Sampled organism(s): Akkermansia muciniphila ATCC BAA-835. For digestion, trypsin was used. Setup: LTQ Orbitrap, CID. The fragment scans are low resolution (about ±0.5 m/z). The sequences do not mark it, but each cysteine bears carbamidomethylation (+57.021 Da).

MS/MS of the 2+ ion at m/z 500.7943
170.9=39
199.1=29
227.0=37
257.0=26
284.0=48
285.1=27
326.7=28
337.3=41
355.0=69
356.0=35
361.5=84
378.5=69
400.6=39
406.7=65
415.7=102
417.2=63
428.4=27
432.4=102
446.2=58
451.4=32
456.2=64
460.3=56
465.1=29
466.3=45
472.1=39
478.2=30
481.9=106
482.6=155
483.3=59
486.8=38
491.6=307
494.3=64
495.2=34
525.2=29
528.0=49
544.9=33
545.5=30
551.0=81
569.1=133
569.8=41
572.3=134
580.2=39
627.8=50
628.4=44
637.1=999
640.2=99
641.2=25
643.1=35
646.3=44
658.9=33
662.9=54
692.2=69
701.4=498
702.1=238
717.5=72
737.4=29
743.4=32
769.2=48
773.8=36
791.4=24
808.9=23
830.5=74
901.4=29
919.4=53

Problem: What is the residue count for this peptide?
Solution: Residues: 10.

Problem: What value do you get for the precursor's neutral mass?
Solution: Take the m/z, subtract 1.00728, multiply what remains by 2, and you get 999.574 Da.

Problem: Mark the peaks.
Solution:
y_4 432.4
y_6 +TL 646.3
y_7 +A 717.5
y_8 +L 830.5
y_8++ 415.7
b_5 456.2
b_6 +L 569.1
b_7 +A 640.2
b_4-H2O 337.3
b_8-H2O 737.4
p-H2O++ 491.6
b_7 isotope 641.2

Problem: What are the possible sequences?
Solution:
- AVLATLADAR 0.99